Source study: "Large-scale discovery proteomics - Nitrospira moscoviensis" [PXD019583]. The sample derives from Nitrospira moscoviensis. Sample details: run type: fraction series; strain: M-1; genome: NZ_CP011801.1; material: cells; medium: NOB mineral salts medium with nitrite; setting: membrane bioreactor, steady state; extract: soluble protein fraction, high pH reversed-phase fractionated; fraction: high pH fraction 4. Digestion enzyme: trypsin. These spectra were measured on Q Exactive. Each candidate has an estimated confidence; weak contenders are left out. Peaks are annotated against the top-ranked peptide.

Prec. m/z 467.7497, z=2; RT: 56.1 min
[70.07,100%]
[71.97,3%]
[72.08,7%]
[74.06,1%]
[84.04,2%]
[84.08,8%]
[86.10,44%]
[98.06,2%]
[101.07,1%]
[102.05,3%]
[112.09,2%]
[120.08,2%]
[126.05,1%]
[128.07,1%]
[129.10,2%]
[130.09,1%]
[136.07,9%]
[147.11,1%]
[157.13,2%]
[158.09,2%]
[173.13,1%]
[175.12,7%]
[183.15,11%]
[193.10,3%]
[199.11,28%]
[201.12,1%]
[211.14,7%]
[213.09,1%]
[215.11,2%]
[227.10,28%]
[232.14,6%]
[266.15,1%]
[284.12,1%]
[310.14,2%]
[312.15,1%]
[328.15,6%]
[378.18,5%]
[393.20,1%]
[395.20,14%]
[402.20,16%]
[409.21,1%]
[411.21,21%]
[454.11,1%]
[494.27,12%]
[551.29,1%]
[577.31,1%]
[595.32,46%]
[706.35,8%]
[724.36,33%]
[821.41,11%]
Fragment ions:
  175.12 y1 +R
  232.14 y2 +G
  395.20 y3 +Y
  494.27 y4 +V
  595.32 y5 +T
  724.36 y6 +E
  821.41 y7 +P
  411.21 y7++
  211.14 b2 +LP
  158.09 y1-NH3
  215.11 y2-NH3
  378.18 y3-NH3
  577.31 y5-H2O
  706.35 y6-H2O
  402.20 y7-H2O++
  183.15 a2
  173.13 internal TV-CO
  199.11 internal PE-CO
  201.12 internal TV
  227.10 internal PE
  310.14 internal PET-H2O
  328.15 internal PET
  70.07 imm P
  72.08 imm V
  74.06 imm T
  84.04 imm E-H2O
  86.10 imm L/I
  102.05 imm E
  112.09 imm R-NH3
  136.07 imm Y
Assignment: LPETVYGR (very high)
Modifications: none
Elemental formula: C42H67N11O13
Error: -7.6 ppm
Explained intensity: 92%
Backbone bonds with an ion: 7 of 7
Observed mass: 933.485 Da